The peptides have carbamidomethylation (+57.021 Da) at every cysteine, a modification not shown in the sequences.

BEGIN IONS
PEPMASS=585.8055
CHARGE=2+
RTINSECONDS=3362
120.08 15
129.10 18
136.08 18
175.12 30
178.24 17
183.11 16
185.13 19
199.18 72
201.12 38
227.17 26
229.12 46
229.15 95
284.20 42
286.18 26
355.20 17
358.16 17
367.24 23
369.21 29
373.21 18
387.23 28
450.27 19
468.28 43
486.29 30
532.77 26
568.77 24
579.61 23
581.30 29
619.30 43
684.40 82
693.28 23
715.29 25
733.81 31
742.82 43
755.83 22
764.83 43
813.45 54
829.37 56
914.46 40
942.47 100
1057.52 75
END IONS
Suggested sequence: LDEEGERIPL - 0.99
Modified residues: none | Calculated mass: 1169.5928 Da | Matched intensity: 32% | Cleavages seen: 6 of 9 | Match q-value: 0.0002 | Termini: one end was not made by the enzyme | Stretches of unproven order: G5-R7, P9-L10
Assigned peaks:
- y2+, 229.15
- y6+, 684.40
- y7+, 813.45
- y9+, 1057.52
- b2+, 229.12
- b3+, 358.16
- b7+, 829.37
- a2+, 201.12

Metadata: The sample analysed here came from Moorella thermoacetica ATCC 39073. The protease used was trypsin. Note that the data were acquired on Orbitrap Fusion Lumos with HCD fragmentation.